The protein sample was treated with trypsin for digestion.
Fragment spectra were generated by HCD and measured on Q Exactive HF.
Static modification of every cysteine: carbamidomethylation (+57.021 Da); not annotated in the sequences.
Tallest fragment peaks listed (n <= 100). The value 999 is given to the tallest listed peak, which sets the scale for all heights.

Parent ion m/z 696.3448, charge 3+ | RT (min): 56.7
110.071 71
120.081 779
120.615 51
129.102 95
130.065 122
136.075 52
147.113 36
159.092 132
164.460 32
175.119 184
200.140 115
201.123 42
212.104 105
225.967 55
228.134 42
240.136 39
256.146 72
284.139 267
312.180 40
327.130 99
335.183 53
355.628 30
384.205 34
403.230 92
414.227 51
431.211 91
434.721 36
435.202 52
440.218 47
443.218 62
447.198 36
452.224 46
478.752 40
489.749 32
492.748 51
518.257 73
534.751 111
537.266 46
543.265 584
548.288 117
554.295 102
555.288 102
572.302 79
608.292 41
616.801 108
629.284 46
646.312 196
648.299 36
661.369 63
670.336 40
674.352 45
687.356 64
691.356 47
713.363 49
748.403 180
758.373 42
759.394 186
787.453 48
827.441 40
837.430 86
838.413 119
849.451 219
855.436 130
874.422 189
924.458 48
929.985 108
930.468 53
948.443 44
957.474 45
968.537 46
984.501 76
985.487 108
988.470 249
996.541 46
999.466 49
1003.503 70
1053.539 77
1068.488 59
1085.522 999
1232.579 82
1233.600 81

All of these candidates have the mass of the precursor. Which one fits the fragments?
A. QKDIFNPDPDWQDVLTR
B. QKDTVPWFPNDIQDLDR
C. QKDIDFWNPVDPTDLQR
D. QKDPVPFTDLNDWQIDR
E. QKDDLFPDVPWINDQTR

Candidate B: QKDTVPWFPNDIQDLDR. The number of matched b and y ions is 1 for A, 15 for B, 1 for C, 2 for D and 1 for E.

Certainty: 0.99
Peak labels: 175.119 = y(1)+, 403.230 = y(3)+, 518.257 = y(4)+, 646.312 = y(5)+, 759.394 = y(6)+, 874.422 = y(7)+, 988.470 = y(8)+, 1085.522 = y(9)+, 543.265 = y(9)++, 1232.579 = y(10)+, 616.801 = y(10)++, 758.373 = y(12)++, 572.302 = b(5)+, 335.183 = b(6)++, 855.436 = b(7)+, 629.284 = y(5)-NH3+, 1068.488 = y(9)-NH3+, 534.751 = y(9)-NH3++, 608.292 = y(10)-NH3++, 240.136 = b(2)-NH3+, 120.081 = b(2)-H2O++, 554.295 = b(5)-H2O+, 555.288 = b(5)-NH3+, 837.430 = b(7)-H2O+, 838.413 = b(7)-NH3+, 984.501 = b(8)-H2O+, 985.487 = b(8)-NH3+, 492.748 = b(8)-H2O++, 948.443 = b(16)-NH3++, 827.441 = a(7)+, 201.123 = int. TV, 212.104 = int. PN, 256.146 = int. PW-CO, 284.139 = int. PW, 327.130 = int. PND, 431.211 = int. PWF, 159.092 = imm(W)